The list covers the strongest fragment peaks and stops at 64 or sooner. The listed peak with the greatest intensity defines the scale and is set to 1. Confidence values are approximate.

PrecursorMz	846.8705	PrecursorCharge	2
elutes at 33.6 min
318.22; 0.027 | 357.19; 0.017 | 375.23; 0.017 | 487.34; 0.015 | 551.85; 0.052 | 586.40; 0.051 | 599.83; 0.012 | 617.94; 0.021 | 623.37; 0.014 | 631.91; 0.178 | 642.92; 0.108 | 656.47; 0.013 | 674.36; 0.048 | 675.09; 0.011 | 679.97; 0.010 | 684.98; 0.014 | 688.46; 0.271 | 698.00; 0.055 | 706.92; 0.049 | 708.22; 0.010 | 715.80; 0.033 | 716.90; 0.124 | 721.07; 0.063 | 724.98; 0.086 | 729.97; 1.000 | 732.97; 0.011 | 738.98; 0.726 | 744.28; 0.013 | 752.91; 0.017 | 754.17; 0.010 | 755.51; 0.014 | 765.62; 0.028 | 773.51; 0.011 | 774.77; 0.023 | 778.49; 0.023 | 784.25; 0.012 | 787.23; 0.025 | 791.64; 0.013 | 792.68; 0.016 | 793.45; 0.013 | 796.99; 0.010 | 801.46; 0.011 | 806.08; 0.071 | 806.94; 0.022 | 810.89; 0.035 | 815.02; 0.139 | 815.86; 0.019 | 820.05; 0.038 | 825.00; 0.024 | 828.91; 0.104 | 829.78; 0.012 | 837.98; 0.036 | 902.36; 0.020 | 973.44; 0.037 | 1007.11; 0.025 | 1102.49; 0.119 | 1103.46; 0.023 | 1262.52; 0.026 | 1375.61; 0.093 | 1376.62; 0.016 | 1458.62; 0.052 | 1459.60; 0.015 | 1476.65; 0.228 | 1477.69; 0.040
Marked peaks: 318.22 y3, 551.85 b7++, 631.91 b8++, 688.46 b9++, 729.97 b10-H2O++, 738.98 b10++, 837.98 precursor-H2O++, 902.36 b5, 973.44 b6, 1102.49 b7, 1103.46 b7 isotope, 1262.52 b8, 1375.61 b9, 1376.62 b9 isotope, 1458.62 b10-H2O, 1476.65 b10, 1477.69 b10 isotope
Best candidate: [+229.1629]-HNNC[+57.0215]M[+15.9949]AEC[+57.0215]LTPT
Assignment confidence: confident
Alternative assignments: -
Mods: a TMT 6/10/11-plex tag on the N-terminus, carbamidomethylation on C4, oxidation on M5 and carbamidomethylation on C8 | Calculated mass: 1691.7269 Da | Error: -0.2 ppm | Bonds covered: 6 of 11 | Protein match: Creatine kinase S-type, mitochondrial (Ckmt2, Q6P8J7) | Residues: 60-71 | Protein's organism: Mus musculus

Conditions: Species: Mus musculus. Whole eyes minus lens; reduction, alkylation, ethanol-chloroform precipitation, trypsin digestion, TMT11 labelling, pooled, high-pH reversed-phase fractionation into 12 fractions, SPS-MS3 on Orbitrap Fusion Lumos. Proteins were cut into peptides with trypsin. Fragment spectra were generated by CID and measured on Orbitrap Fusion Lumos. MS2 resolution: low (0.5 m/z tolerance).